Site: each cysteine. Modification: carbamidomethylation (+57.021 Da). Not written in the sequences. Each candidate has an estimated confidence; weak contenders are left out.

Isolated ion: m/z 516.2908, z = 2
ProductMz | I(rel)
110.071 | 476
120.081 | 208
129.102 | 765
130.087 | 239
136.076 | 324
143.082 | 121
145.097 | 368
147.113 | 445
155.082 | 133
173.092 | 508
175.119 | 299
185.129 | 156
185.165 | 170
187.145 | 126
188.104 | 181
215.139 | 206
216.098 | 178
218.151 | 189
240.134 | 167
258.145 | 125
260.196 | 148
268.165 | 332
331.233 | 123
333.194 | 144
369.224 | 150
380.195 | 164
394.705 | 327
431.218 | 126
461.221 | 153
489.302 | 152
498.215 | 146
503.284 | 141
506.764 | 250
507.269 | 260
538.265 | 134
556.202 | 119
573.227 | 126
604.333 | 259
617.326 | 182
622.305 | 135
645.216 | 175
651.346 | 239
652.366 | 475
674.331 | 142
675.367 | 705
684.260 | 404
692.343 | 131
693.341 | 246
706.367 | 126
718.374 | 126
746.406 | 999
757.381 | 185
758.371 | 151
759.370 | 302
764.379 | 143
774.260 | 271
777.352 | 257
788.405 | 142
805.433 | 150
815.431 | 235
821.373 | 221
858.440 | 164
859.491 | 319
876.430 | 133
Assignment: ATIAATGDLAK (very strong, 99%)
Modifications: none
Mass error: +1.1 ppm
Explained intensity: 36%
Species: Mus musculus
Observed mass: 1030.567 Da
What each peak is: 129.102 is y1-H2O, 130.087 is y1-NH3, 145.097 is a2, 147.113 is y1, 155.082 is b2-H2O, 173.092 is b2, 218.151 is y2, 268.165 is b3-H2O, 331.233 is y3, 503.284 is y5, 604.333 is y6, 675.367 is y7, 746.406 is y8, 859.491 is y9

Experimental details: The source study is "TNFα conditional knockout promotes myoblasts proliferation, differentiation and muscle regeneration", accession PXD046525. The sample material stems from Mus musculus. Conditions of this sample: material: primary myoblasts; genotype: floxed control (Tnf flox); time: 2 days differentiation; extract: nuclear protein fraction. Protease: trypsin. Precursors were fragmented using HCD; instrument: Orbitrap Exploris 480.